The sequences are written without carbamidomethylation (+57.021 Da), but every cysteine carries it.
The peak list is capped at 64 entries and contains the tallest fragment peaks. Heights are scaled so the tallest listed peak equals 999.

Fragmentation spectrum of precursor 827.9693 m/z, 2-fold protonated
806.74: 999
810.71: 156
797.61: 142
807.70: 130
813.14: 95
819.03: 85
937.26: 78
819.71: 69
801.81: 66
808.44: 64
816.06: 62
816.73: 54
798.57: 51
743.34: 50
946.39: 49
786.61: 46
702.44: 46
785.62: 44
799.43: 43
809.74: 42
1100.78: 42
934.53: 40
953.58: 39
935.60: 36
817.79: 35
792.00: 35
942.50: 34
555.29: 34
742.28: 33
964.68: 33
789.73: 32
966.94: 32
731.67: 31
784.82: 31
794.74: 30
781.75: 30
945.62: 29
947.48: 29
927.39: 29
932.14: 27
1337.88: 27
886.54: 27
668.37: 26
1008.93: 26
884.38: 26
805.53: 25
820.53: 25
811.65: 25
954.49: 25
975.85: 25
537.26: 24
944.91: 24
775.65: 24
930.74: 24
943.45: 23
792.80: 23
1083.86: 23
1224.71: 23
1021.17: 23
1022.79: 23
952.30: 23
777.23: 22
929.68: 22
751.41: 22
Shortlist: {"HGCTVLTALGTILKK(carb)": "unlikely", "HGCTVLTALGTILK(carb)K": "unlikely"}
What each peak is (top candidate): {"y7-H2O": 797.61, "precursor-H2O^2": 819.03, "y6": 702.44, "y10": 1100.78, "b9": 953.58, "b5": 555.29, "b13": 1337.88, "y8": 886.54, "b6": 668.37, "b9 isotope": 954.49, "b5-H2O": 537.26, "b12": 1224.71, "b7-H2O": 751.41}

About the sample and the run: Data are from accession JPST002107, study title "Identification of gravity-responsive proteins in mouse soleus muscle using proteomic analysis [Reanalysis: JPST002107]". The biological source of the sample is Mus musculus. Recorded for this sample: strain: C57BL/6J; material: soleus muscle; treatment: hypergravity. Peptides were generated by digestion with trypsin. Source instrument: LTQ Orbitrap Elite. Fragment masses are of low resolution, good to about 0.5 m/z.